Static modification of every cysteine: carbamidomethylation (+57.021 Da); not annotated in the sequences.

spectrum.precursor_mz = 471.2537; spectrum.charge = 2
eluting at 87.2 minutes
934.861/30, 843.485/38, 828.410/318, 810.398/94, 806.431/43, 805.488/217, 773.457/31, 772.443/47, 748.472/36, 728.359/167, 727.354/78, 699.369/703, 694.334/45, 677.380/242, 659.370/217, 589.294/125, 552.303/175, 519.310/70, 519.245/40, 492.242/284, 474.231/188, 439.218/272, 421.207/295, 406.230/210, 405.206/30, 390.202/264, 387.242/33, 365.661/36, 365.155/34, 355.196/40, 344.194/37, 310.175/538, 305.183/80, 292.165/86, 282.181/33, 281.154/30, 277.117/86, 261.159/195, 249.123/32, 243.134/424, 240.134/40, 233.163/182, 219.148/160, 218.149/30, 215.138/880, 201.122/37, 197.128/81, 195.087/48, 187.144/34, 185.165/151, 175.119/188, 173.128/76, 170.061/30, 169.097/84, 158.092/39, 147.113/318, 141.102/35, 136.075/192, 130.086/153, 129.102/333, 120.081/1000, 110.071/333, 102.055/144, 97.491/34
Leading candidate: LEFIEYK, 99%
Mods: none; Elemental formula: C46H68N8O13; Calculated monoisotopic mass: 940.4906 Da; Matched intensity: 64%; Bond coverage: 6 of 6; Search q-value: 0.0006; Neutral mass: 940.493 Da; Residues whose order the peaks leave open: none
Peak annotations:
102.06 → imm(E)
120.08 → imm(F)
129.10 → y1-H2O
130.09 → y1-NH3
136.08 → imm(Y)
147.11 → y1
215.14 → a2
233.16 → internal-FI-CO
243.13 → b2
249.12 → internal-EF-CO
261.16 → internal-FI
277.12 → internal-EF
292.17 → y2-H2O
310.18 → y2
390.20 → b3
421.21 → y3-H2O
439.22 → y3
519.25 → internal-EFIE
552.30 → y4
699.37 → y5
810.40 → y6-H2O
828.41 → y6

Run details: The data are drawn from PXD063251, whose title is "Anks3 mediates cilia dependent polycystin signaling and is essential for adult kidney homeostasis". The sample was obtained from Mus musculus. Sample conditions: strain: Pkd1 flox/flox; Pax8rtTA; TetOCre; material: primary kidney cell culture; extract: anti-Anks3 immunoprecipitate, 75 kDa gel band. Peptides were produced with trypsin as the protease. The mass spectrometer was Q Exactive Plus.